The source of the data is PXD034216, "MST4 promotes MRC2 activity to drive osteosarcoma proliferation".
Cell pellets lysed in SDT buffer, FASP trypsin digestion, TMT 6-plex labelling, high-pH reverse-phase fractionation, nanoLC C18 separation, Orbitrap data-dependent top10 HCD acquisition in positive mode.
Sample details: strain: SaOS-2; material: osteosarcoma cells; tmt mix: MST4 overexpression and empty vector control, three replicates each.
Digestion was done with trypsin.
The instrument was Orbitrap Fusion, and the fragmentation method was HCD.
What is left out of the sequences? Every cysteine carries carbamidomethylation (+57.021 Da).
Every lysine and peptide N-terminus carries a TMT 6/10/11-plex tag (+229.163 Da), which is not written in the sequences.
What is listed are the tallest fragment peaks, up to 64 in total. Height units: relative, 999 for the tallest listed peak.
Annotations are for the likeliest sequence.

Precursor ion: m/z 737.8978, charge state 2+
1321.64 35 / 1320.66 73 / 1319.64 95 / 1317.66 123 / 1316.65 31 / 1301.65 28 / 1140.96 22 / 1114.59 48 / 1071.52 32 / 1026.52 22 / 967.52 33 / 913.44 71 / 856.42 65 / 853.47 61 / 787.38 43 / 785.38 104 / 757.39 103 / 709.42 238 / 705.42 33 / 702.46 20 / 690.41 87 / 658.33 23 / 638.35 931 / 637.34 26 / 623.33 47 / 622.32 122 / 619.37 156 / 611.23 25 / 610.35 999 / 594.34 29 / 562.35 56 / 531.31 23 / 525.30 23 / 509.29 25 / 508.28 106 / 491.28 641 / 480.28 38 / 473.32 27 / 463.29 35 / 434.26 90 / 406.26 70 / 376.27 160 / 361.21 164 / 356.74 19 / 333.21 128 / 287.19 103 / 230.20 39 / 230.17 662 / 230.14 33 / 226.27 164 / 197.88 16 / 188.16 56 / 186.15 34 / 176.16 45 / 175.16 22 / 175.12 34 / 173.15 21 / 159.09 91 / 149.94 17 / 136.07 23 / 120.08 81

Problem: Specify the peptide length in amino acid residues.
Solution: Number of residues: 8.

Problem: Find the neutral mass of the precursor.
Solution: By the relation M = (m/z − 1.00728) × 2, M is 1473.781 Da.

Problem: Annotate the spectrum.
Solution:
376.27,y1
562.35,y2
619.37,y3
690.41,y4
853.47,y5
967.52,y6
1114.59,y7
361.21,b1
508.28,b2
622.32,b3
785.38,b4
856.42,b5
913.44,b6
333.21,a1
480.28,a2
757.39,a4
120.08,imm(F)
136.07,imm(Y)
159.09,imm(W)
230.17,intact tag

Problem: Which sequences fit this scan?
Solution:
1. MFNYAGWK: confident

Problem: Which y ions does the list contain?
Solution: y1, y2, y3, y4, y5, y6 and y7.

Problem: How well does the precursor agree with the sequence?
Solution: Expected m/z 737.8995; deviation -2.3 ppm.